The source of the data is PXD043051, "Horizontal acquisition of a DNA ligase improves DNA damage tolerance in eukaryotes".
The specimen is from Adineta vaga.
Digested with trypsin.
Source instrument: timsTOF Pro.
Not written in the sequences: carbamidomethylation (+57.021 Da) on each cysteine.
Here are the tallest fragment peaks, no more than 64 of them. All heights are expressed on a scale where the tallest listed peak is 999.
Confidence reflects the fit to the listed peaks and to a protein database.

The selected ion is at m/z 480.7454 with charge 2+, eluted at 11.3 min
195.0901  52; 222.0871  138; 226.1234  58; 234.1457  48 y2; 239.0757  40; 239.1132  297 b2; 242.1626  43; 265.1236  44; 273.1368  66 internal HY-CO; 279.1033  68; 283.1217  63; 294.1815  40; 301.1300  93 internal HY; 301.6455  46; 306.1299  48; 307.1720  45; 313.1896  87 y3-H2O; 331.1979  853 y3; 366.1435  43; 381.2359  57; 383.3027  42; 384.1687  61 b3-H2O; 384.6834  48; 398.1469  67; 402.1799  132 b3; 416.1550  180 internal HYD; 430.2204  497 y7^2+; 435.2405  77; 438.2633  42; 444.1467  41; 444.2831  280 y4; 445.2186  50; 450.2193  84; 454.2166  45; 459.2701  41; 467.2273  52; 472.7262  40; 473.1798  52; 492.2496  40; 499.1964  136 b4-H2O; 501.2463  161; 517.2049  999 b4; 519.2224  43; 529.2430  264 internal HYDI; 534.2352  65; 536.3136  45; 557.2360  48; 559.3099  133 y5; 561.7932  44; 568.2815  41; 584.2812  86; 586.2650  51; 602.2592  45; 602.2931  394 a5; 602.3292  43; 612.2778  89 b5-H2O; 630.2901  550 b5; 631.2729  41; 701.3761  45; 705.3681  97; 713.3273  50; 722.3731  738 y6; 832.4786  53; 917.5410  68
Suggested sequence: THYDIPSK
Confidence: 99%
Calculated monoisotopic mass: 959.4712 Da; Share of listed intensity explained: 70%; Cleavages seen: 6 of 7; Measured neutral mass: 959.476 Da; Stretches of unproven order: S7-K8